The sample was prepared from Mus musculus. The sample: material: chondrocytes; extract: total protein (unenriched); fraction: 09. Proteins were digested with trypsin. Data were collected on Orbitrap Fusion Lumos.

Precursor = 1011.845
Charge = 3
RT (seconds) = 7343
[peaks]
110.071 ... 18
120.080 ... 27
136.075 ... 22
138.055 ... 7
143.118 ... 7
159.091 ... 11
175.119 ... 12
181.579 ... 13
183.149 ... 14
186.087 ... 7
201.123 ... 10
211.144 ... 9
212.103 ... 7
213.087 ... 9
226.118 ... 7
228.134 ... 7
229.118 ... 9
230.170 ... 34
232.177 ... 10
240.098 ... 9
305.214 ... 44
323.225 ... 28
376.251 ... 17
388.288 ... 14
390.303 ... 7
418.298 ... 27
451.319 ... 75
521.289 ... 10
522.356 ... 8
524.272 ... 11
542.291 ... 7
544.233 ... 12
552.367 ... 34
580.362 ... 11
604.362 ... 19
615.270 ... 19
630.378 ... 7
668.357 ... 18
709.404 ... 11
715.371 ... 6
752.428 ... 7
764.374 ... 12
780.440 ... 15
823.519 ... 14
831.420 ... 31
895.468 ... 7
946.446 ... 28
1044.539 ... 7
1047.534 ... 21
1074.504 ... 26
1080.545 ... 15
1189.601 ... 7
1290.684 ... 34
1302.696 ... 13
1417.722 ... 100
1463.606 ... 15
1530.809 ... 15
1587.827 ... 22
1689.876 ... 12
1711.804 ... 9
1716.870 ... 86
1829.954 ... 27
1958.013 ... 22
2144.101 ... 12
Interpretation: (+304.21)-TDFYDQC(+57.02)NDVGLMAYLGTITK(+304.21) 90%
Formula: C122[13C]14H211N27[15N]4O42S2 | Calculated monoisotopic mass: 3032.5120 Da | Explained intensity: 29% | Bond coverage: 9 of 20 | Protein: COP9 signalosome complex subunit 6 (Cops6, O88545) | Species: Mus musculus | Observed mass: 3032.513 Da
Marked peaks: y1 at 451.319; whole tag at 305.214; y2 at 552.367; b4 at 831.420; b5 at 946.446; F immonium at 120.080; b6 at 1074.504; Y immonium at 136.075; b3 at 668.357; b9 at 1463.606; y5 at 823.519; b2 at 521.289; y16(2+) at 1044.539